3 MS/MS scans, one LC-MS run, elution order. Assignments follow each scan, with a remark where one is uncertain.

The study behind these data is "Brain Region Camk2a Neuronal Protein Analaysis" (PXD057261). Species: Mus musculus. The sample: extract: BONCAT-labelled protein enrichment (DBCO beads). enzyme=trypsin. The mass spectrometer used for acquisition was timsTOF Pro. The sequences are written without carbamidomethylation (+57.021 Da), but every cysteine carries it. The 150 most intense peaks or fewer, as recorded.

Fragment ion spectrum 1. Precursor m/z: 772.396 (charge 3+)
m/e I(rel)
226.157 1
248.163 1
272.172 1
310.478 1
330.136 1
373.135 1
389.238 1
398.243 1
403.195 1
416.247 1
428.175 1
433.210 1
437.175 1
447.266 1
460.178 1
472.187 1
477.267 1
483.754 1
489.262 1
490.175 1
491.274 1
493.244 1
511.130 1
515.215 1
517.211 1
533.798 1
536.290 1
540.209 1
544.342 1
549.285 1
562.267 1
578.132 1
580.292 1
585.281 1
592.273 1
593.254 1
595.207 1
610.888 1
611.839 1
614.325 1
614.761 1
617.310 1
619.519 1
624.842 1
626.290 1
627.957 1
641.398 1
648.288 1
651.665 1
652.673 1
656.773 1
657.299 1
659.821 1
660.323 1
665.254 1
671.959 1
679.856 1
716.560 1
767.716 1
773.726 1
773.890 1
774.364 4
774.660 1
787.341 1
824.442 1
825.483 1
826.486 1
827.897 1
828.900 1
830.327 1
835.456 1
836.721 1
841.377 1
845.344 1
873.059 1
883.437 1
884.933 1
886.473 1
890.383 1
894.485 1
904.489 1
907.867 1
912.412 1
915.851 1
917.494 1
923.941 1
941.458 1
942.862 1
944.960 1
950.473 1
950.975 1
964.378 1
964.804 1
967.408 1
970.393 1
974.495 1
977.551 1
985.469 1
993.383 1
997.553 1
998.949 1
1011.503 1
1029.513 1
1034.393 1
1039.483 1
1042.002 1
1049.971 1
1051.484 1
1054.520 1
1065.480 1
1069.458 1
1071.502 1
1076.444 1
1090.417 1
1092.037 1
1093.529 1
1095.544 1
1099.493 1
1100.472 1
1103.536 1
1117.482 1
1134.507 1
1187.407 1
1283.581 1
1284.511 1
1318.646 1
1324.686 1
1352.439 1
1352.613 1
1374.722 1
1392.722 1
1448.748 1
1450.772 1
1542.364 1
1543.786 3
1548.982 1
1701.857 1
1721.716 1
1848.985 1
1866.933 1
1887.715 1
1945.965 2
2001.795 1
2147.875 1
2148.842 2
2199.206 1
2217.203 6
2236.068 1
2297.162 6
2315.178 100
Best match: SGPKPFSAPKPQTSPS[+79.9663]PKPATK
Assignment confidence: 30%
Not ruled out: SGPKPFSAPKPQTS[+79.9663]PSPKPATK, probability 20%; something unlisted, probability 50%
The site of the modification is ambiguous.
Observed mass: 2314.166 Da
What each peak is (best match): y2 (248.16); y4 (416.25); y5 (544.34); y6 (641.40); y10 (1093.53); y12 (1318.65); y12^2+ (659.82); y14 (1543.79); y16 (1701.86); y18 (1945.97); b6 (614.33); b10 (997.55); b12^2+ (611.84); b18^2+ (950.47); y4-H2O (398.24); b14-H2O (1392.72); b18-H2O^2+ (941.46); p (2315.18); b18^2+ M+1 (950.98)

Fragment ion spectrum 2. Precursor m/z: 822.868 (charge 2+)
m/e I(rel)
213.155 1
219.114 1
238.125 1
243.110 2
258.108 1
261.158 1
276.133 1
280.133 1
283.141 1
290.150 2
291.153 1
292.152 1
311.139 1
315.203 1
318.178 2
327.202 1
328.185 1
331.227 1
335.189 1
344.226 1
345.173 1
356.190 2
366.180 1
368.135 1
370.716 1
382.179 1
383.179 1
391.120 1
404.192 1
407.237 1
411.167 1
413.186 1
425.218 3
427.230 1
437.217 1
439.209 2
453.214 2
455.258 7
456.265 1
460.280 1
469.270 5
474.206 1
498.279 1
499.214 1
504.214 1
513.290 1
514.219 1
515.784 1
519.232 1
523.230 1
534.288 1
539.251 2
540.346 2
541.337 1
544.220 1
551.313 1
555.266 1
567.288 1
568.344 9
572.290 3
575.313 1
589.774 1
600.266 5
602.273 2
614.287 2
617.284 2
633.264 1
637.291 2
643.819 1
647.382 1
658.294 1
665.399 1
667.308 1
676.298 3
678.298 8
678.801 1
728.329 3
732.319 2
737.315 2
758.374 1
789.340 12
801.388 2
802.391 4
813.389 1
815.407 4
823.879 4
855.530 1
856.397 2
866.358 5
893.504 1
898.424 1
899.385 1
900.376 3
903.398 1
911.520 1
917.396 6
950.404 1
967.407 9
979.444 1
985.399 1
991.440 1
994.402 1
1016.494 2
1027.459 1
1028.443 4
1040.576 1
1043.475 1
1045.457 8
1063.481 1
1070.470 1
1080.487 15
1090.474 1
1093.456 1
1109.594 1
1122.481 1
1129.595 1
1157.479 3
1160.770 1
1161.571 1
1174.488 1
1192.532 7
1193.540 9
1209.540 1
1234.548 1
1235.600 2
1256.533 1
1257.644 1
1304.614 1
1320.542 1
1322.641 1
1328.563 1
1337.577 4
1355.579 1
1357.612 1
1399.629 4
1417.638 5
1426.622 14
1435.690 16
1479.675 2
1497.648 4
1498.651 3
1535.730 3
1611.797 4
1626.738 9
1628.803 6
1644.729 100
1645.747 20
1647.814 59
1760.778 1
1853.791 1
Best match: FAAYVQQGDMESNGK
Assignment confidence: 40%
Not ruled out: something unlisted, probability 60%
Observed mass: 1643.721 Da
What each peak is: y3 (318.18); y10 (1093.46); y11 (1192.53); y12 (1355.58); y12^2+ (678.30); y13 (1426.62); y14 (1497.65); b2 (219.11); b3 (290.15); b4 (453.21); y9-H2O^2+ (474.21); y12-H2O (1337.58); y14-H2O (1479.68); a4 (425.22); p (1644.73); b3 M+1 (291.15); y12^2+ M+1 (678.80); y11 M+1 (1193.54); y14 M+1 (1498.65)

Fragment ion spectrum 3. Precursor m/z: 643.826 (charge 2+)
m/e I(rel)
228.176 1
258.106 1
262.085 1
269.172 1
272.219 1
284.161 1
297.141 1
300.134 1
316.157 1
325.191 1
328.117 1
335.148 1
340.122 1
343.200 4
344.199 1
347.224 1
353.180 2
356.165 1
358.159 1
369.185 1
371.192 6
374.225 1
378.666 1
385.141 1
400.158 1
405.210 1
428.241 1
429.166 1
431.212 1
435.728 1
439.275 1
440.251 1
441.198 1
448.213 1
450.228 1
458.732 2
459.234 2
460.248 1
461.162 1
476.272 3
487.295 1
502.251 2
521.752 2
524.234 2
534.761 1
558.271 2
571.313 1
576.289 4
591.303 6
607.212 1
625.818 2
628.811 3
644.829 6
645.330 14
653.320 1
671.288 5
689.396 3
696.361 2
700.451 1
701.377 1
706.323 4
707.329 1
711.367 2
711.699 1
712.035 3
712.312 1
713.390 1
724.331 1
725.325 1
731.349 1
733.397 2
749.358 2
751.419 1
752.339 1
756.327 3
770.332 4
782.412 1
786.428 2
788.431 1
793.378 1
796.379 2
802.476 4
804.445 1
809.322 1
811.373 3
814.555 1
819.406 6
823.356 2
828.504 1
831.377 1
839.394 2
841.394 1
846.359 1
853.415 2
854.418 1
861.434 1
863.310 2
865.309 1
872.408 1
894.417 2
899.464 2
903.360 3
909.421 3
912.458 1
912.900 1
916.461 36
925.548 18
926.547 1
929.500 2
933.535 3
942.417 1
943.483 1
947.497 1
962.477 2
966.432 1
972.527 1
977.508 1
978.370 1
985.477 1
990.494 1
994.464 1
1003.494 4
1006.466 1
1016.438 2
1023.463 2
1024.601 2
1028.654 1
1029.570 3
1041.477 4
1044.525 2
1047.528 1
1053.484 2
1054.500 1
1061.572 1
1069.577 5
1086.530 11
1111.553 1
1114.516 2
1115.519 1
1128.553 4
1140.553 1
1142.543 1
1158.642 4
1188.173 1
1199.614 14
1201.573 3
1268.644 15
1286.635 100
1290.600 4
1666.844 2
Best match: SLT[-18.0106]SPLDDTEVK
Assignment confidence: 85%
Not ruled out: S[-18.0106]LTSPLDDTEVK, probability 5%
The site of the modification is ambiguous.
Modified residues: dehydration on T3
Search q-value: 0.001
Observed mass: 1285.637 Da
What each peak is (best match): y4 (476.27); y5 (591.30); y6 (706.32); y7 (819.41); y8 (916.46); y8^2+ (458.73); y9 (1003.49); y9^2+ (502.25); y10 (1086.53); y11 (1199.61); b3 (284.16); b4 (371.19); b7 (696.36); b8 (811.37); b10 (1041.48); b11 (1140.55); y9-H2O (985.48); y10-H2O^2+ (534.76); b4-H2O (353.18); b5-H2O (450.23); b8-H2O (793.38); b9-H2O (894.42); b10-H2O (1023.46); a4 (343.20); int(PLDD) (441.20); int(PLDDTE) (671.29); y6 M+1 (707.33)